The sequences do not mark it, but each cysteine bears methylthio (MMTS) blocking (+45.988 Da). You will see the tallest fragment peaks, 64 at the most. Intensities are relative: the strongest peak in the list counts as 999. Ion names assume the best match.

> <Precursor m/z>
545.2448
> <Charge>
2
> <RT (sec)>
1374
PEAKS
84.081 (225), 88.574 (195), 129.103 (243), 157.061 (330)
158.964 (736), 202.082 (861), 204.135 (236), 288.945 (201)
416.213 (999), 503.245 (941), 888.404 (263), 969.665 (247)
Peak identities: 204.135 y2 +GK, 416.213 y4 +PD, 503.245 y5 +S, 888.404 y9, 202.082 b2 +SN, 129.103 y1-H2O, 84.081 imm(K-NH3)
Assignment: SNDGNVSPDGK [strong]
Chemical formula: C42H68N14O20; Calculated mass: 1088.4734 Da; Precursor error: +1.5 ppm; Bond coverage: 4 of 10; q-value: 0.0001; Organism: Saccharomyces cerevisiae; Measured neutral mass: 1088.475 Da; Residues whose order the peaks leave open: S1-N2, D3-V6, P8-D9, G10-K11

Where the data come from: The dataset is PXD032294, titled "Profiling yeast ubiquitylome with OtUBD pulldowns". The origin of the sample is Saccharomyces cerevisiae. Recorded for this sample: material: whole cell lysate, affinity pulldown eluate; medium: YPD; time: mid-exponential phase. Enzyme used for proteolysis: trypsin. The instrument in this experiment was Q Exactive.